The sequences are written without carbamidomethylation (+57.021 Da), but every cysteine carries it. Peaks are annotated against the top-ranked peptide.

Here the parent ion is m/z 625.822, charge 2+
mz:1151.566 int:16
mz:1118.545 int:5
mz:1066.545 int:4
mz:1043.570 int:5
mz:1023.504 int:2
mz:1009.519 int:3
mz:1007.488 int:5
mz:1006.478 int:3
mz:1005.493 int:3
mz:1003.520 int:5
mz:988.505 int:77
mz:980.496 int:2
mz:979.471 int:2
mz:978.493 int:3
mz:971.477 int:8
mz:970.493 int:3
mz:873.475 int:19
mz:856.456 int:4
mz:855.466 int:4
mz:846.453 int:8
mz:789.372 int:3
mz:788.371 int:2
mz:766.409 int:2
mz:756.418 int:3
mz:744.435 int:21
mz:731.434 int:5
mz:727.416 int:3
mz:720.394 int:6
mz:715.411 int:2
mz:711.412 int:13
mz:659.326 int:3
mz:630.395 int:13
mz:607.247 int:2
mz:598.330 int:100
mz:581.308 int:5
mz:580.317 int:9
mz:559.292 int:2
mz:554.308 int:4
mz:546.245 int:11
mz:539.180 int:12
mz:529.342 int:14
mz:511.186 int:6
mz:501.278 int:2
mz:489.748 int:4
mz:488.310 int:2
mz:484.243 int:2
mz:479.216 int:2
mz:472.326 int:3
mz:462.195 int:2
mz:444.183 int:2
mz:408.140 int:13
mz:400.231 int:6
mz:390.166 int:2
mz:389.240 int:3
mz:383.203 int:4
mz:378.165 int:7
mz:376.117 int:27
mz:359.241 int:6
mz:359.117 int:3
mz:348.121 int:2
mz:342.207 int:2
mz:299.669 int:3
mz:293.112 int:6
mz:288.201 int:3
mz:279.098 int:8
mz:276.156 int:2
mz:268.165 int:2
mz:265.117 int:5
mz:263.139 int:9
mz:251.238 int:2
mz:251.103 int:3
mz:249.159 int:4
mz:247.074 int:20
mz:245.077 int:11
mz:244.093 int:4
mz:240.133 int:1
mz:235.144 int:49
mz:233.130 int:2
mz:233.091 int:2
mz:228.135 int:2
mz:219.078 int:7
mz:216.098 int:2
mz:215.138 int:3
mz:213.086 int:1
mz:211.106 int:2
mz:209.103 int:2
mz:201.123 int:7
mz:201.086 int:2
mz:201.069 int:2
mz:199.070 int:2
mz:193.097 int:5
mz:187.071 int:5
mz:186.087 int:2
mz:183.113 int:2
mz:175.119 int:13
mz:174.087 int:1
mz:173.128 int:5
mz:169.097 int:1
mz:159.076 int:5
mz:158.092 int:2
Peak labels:
m/z 175.119: y1 +R
m/z 288.201: y2 +L
m/z 359.241: y3 +A
m/z 472.326: y4 +L
m/z 529.342: y5 +G
m/z 630.395: y6 +T
m/z 744.435: y7 +N
m/z 873.475: y8 +E
m/z 988.505: y9 +D
m/z 1151.566: y10 +Y
m/z 263.139: b2 +VY
m/z 378.165: b3 +D
m/z 158.092: y1-NH3
m/z 727.416: y7-NH3
m/z 855.466: y8-H2O
m/z 856.456: y8-NH3
m/z 970.493: y9-H2O
m/z 971.477: y9-NH3
m/z 235.144: a2
m/z 359.117: internal DEN
m/z 408.140: internal YDE
Assignment: VYDENTGLALR
P(correct): 0.99
Modified residues: none; Molecular formula: C54H87N15O19; Calculated mass: 1249.6303 Da; Matched intensity: 40%; Protein: Alkyl hydroperoxide reductase C (ahpC1, O66779); Organism: Aquifex aeolicus; Precursor neutral mass: 1249.629 Da; Stretches of unproven order: none

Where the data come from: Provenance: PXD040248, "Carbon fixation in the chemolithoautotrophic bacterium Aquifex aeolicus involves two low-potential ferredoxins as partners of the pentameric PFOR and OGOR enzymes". Origin (species): Aquifex aeolicus. Sample conditions: strain: VF5; material: cells; medium: SME mineral medium with thiosulfate under H2/CO2; time: late exponential phase; extract: total protein extract (5% SDS), S-Trap digestion. Peptides were produced with trypsin as the protease. Instrument = Q Exactive; fragmentation = HCD.